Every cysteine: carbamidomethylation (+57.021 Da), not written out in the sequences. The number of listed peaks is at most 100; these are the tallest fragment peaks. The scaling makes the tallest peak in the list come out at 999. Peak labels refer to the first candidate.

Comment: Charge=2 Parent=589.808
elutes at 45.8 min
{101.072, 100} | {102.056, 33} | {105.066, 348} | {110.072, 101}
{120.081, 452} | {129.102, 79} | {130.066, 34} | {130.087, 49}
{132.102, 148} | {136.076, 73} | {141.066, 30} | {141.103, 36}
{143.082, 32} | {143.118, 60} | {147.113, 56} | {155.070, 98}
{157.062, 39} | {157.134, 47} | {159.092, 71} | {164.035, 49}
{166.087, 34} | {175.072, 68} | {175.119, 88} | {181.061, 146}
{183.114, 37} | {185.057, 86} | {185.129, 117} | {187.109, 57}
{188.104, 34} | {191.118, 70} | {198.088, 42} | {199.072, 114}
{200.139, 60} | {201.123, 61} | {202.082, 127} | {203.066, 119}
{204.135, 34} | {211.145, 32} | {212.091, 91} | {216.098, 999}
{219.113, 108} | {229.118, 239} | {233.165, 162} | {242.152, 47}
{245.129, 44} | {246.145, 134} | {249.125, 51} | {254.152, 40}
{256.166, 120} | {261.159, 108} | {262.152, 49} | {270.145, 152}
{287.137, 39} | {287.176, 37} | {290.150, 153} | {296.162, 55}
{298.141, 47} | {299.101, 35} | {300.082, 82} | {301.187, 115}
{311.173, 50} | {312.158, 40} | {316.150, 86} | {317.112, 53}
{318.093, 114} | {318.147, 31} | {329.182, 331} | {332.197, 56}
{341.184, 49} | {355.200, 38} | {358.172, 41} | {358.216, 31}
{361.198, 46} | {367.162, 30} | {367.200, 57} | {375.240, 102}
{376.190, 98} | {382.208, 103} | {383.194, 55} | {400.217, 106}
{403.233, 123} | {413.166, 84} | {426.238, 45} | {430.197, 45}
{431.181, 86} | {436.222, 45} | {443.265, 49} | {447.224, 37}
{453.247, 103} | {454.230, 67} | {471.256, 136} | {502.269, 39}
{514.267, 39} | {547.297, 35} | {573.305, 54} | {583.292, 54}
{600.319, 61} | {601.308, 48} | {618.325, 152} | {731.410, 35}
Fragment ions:
ion	m/z
imm(Q)	101.072
imm(F)	120.081
y_1	132.102
int AA	143.082
int LA-CO	157.134
int DS-CO	175.072
int DS-H2O	185.057
int LA	185.129
a_2	188.104
int AF-CO	191.118
b_2-H2O	198.088
b_2-NH3	199.072
int SN	202.082
int DS	203.066
b_2	216.098
int AF	219.113
y_2-NH3	229.118
int FI-CO	233.165
int QL	242.152
y_2	246.145
int LAA	256.166
int FI	261.159
int AAF	290.150
int DSN-H2O	299.101
a_3	301.187
b_3-H2O	311.173
b_3-NH3	312.158
y_3-NH3	316.150
int DSN	317.112
b_3	329.182
int AFI	332.197
int FID	376.190
b_4-H2O	382.208
b_4-NH3	383.194
b_4	400.217
int LAAF	403.233
y_4-H2O	430.197
y_4-NH3	431.181
a_5	443.265
int AFID	447.224
b_5-H2O	453.247
b_5-NH3	454.230
b_5	471.256
b_6-H2O	600.319
b_6	618.325
b_7	731.410
Leading candidate: SQLAAFIDSNI (confidence 0.50); alternatively SQLAAFIDSNL (confidence 0.50)
These differ only by I and L, which have the same mass.

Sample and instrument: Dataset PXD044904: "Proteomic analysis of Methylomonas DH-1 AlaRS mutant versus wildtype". In terms of species, the sample is from Methylomonas sp. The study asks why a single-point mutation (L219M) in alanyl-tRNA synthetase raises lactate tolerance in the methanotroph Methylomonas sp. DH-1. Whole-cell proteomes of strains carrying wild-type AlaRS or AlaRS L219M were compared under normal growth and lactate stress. Digested with trypsin. The fragmentation method was HCD, and the measurements were made on Q Exactive Plus.